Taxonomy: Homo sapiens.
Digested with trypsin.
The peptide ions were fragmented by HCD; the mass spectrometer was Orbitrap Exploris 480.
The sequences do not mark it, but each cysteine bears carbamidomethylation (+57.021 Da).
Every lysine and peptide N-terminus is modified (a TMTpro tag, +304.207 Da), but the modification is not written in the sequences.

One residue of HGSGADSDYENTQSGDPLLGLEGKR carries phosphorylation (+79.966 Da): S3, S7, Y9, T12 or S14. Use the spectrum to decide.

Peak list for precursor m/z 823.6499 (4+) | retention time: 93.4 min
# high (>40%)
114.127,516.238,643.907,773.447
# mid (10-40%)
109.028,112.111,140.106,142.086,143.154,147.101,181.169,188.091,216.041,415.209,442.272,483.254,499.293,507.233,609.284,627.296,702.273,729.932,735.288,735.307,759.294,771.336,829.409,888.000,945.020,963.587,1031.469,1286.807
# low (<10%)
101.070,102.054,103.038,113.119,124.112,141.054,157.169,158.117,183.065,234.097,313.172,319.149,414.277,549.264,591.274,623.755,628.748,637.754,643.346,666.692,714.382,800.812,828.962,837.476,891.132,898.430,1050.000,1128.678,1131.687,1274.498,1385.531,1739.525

Putting the modification on Y9 matches b8++ at 516.238 and b8+ at 1031.469; putting it on S7 does not. Localization to Y9 is in line with b11++ at 759.294, y14++ at 888.000 and y15++ at 945.020; localization to T12 is not. The fragment evidence, b11++ at 759.294, y12++ at 773.447 and y14++ at 888.000, agrees with Y9 but not with S14. HGSGADSDY(ph)ENTQSGDPLLGLEGKR, with Y9 as the site.

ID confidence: 99%
Peaks accounted for: Imm-Q (101.07), Imm-E (102.05), Imm-Y(ph) (216.04), b4-H2O++ (313.17), a1+ (414.28), b6++ (415.21), b1+ (442.27), b2+ (499.29), b8-H2O++ (507.23), b8++ (516.24), b9-H2O++ (628.75), b9++ (637.75), b4+ (643.35), y9++ (643.91), b10++ (702.27), b5+ (714.38), y11++ (729.93), b11++ (759.29), y12++ (773.45), b12-H2O++ (800.81), y13-NH3++ (828.96), b6+ (829.41), y13++ (837.48), y14++ (888.00), b7-H2O+ (898.43), y15++ (945.02), y6+ (963.59), b8+ (1031.47), b9+ (1274.50), y9+ (1286.81), b10-H2O+ (1385.53)